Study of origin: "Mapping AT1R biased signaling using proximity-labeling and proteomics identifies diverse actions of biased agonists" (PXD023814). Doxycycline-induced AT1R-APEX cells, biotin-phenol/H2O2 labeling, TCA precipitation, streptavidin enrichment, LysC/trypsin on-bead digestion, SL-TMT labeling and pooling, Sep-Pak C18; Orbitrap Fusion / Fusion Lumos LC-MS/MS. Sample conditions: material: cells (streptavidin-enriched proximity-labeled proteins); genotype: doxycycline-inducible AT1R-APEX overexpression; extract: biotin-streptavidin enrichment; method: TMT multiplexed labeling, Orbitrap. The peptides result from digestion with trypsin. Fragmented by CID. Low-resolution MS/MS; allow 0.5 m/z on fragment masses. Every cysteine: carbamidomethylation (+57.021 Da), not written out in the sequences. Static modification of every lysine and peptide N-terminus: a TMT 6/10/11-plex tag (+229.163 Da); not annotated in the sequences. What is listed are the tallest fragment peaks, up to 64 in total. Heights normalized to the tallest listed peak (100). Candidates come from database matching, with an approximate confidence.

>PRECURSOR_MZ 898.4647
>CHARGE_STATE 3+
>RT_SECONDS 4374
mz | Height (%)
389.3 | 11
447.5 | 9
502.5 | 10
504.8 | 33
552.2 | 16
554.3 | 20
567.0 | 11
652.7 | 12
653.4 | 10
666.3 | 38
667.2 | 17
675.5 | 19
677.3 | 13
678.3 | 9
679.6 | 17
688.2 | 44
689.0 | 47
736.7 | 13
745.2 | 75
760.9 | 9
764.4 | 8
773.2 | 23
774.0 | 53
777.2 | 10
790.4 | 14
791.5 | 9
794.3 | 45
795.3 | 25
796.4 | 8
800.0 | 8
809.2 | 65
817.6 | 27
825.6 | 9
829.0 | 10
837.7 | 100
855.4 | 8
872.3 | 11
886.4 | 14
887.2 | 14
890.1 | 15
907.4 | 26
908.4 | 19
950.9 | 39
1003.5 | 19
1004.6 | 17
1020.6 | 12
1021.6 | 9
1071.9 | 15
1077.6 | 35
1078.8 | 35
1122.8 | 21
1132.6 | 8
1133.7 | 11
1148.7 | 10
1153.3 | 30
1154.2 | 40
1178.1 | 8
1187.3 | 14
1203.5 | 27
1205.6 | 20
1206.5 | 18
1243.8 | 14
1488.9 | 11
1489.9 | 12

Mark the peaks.
389.3 (y3); 552.2 (y4); 666.3 (y5); 667.2 (y5 isotope); 677.3 (b4); 688.2 (b11^2+); 745.2 (b12^2+); 764.4 (b13-H2O^2+); 790.4 (b5); 791.5 (b5 isotope); 794.3 (y6); 795.3 (y6 isotope); 800.0 (b14-H2O^2+); 809.2 (b14^2+); 837.7 (b15^2+); 886.4 (b6-H2O or y17-H2O^2+); 907.4 (y7); 908.4 (y7 isotope); 950.9 (b17^2+); 1003.5 (b7); 1020.6 (y8); 1021.6 (y8 isotope); 1071.9 (b19^2+); 1077.6 (y9); 1132.6 (b8); 1153.3 (b20^2+); 1205.6 (y11); 1206.5 (y11 isotope); 1488.9 (b12); 1489.9 (b12 isotope)

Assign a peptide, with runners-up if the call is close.
  SCTVLNVEGDALGAGLLQNYVDR (0.99)

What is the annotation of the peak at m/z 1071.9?
m/z 1071.9 is assigned as b19^2+, that is, the first 19 residues (SCTVLNVEGDALGAGLLQN), charge 2+.

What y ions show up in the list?
y3, y4, y5, y6, y7, y8, y9 and y11.

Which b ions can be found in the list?
b4, b5, b7, b8, b11, b12, b14, b15, b17, b19 and b20.